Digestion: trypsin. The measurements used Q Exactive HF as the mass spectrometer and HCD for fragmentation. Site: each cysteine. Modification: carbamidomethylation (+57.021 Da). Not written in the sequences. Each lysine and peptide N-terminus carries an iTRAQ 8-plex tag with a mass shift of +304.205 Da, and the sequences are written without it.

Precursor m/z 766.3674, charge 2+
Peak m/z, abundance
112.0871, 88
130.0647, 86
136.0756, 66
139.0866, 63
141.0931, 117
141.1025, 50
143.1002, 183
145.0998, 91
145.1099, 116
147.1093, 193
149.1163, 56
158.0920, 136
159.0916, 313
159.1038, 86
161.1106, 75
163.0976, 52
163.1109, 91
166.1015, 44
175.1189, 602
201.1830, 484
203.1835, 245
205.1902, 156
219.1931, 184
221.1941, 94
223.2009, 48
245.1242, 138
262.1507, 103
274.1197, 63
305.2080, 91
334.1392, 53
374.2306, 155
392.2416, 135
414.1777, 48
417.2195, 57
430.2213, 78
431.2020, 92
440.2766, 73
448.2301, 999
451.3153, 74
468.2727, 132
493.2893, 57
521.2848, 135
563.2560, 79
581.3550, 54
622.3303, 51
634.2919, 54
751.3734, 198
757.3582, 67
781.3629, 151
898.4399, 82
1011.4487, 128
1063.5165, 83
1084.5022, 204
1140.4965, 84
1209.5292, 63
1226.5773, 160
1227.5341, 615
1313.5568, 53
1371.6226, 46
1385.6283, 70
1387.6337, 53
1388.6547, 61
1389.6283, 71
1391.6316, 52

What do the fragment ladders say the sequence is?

The 2+ precursor at m/z 766.3674 corresponds to a neutral mass of 1530.720 Da.

y ladder as read from the C-terminus, with water plus a proton (19.018) as the base:
y1 175.1189: +156.1011 = R
y2 262.1507: +87.0318 = S
y3 448.2301: +186.0794 = W
y4 563.2560: +115.0259 = D
y5 634.2919: +71.0359 = A
y6 781.3629: +147.0710 = F
y8 1011.4487: +230.0858 = a mass that would fit E + T
y9 1140.4965: +129.0478 = E
Interval from the last y ion to the full peptide (MH+): 391.23 = S with the terminal +304.21

Beginning at a proton (1.007), read the b ions from the N-terminus:
b1 392.2416: +391.2343 = S with the terminal +304.21
b2 521.2848: +129.0432 = E
b3 622.3303: +101.0455 = T
b4 751.3734: +129.0431 = E
b5 898.4399: +147.0665 = F
b? 1084.5022: +186.0623 = a mass that would fit W, or A + D, or E + G
Last b ion to whole peptide (MH+, less water): 429.21 = unidentified residues

matched_peptide = SETEFADWSR; calculated_mass = 1530.726 Da.

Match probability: 99%
Fragment assignments: {"Imm-R-17": 112.0871, "y1-17": 158.0920, "Imm-W": 159.0916, "y1": 175.1189, "y2-17": 245.1242, "y2": 262.1507, "int WS": 274.1197, "int FAD": 334.1392, "b1": 392.2416, "y3-18": 430.2213, "y3-17": 431.2020, "y3": 448.2301, "a2": 493.2893, "b2": 521.2848, "y4": 563.2560, "b3": 622.3303, "y5": 634.2919, "b4": 751.3734, "precursor-18^2": 757.3582, "y6": 781.3629, "b5": 898.4399, "y8": 1011.4487, "b7": 1084.5022, "y9": 1140.4965}